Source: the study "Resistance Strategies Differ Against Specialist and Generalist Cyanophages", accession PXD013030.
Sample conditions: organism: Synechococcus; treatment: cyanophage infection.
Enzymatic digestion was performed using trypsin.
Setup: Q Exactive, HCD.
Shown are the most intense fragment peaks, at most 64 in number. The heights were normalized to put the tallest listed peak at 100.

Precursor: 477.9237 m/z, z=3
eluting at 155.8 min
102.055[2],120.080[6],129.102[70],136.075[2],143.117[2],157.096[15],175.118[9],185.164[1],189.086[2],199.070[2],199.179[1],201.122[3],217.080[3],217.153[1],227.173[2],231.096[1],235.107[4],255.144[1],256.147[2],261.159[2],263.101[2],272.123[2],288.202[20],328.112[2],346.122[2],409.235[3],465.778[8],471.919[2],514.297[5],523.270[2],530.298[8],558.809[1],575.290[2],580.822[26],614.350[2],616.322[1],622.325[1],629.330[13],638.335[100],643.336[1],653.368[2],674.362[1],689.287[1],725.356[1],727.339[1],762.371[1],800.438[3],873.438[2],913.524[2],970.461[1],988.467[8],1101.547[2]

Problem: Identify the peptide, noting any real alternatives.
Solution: GVDTELFRPELR - 99%

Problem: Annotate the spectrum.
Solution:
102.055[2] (immonium E),120.080[6] (immonium F),129.102[70] (a2),136.075[2] (unassigned),143.117[2] (unassigned),157.096[15] (b2),175.118[9] (y1),185.164[1] (unassigned),189.086[2] (internal-DT-CO),199.070[2] (internal-DT-H2O),199.179[1] (unassigned),201.122[3] (unassigned),217.080[3] (internal-DT),217.153[1] (unassigned),227.173[2] (unassigned),231.096[1] (internal-TE),235.107[4] (unassigned),255.144[1] (unassigned),256.147[2] (unassigned),261.159[2] (internal-LF),263.101[2] (unassigned),272.123[2] (b3),288.202[20] (y2),328.112[2] (internal-DTE-H2O),346.122[2] (internal-DTE),409.235[3] (y6++),465.778[8] (y7++),471.919[2] (prec-H2O+++),514.297[5] (y4),523.270[2] (unassigned),530.298[8] (y8++),558.809[1] (unassigned),575.290[2] (unassigned),580.822[26] (y9++),614.350[2] (unassigned),616.322[1] (unassigned),622.325[1] (unassigned),629.330[13] (b11++),638.335[100] (y10++),643.336[1] (unassigned),653.368[2] (y5-NH3),674.362[1] (unassigned),689.287[1] (unassigned),725.356[1] (unassigned),727.339[1] (unassigned),762.371[1] (b7),800.438[3] (y6-NH3),873.438[2] (unassigned),913.524[2] (y7-NH3),970.461[1] (unassigned),988.467[8] (unassigned),1101.547[2] (unassigned)

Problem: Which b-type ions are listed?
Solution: b2, b3, b7 and b11.